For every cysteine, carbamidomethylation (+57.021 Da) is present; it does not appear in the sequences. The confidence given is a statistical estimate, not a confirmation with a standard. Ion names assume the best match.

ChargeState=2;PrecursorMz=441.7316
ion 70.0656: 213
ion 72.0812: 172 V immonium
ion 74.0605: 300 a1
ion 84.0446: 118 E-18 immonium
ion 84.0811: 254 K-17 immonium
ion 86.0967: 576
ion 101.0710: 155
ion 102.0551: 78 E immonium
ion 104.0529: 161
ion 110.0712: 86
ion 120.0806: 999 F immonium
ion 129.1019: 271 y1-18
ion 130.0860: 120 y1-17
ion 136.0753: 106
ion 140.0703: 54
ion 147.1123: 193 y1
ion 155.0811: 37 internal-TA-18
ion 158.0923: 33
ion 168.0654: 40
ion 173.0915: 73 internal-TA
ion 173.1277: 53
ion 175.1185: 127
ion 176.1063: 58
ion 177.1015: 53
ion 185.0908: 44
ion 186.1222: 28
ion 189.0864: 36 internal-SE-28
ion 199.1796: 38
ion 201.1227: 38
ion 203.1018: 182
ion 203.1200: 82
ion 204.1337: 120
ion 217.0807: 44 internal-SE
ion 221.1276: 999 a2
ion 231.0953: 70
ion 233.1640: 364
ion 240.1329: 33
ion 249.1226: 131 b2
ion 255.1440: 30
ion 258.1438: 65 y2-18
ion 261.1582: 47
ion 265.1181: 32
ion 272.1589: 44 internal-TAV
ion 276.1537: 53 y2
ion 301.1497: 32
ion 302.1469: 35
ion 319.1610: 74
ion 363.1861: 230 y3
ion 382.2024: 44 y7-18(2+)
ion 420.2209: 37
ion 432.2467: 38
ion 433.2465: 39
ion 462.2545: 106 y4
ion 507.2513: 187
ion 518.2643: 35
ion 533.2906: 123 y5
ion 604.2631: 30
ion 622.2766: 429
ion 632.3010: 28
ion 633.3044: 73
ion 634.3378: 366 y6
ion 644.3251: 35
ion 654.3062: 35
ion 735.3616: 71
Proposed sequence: TFTAVSEK
Estimated probability: 0.99
Runners-up: nothing close
Chemical formula: C39H63N9O14
Calculated mass: 881.4494 Da
Precursor error: -0.9 ppm
Matched intensity: 55%
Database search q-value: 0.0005
Protein's organism: Mus musculus
Termini: one end was not made by the enzyme

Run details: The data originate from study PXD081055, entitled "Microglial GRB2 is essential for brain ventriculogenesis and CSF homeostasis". Species: Mus musculus. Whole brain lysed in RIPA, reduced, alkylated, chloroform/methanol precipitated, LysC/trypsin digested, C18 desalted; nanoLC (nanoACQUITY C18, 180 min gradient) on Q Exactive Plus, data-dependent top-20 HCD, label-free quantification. Conditions of this sample: material: whole brain; genotype: wild type (Grb2 fl/fl control). Proteolysis: trypsin. MS2 spectra: HCD, acquired on Q Exactive Plus.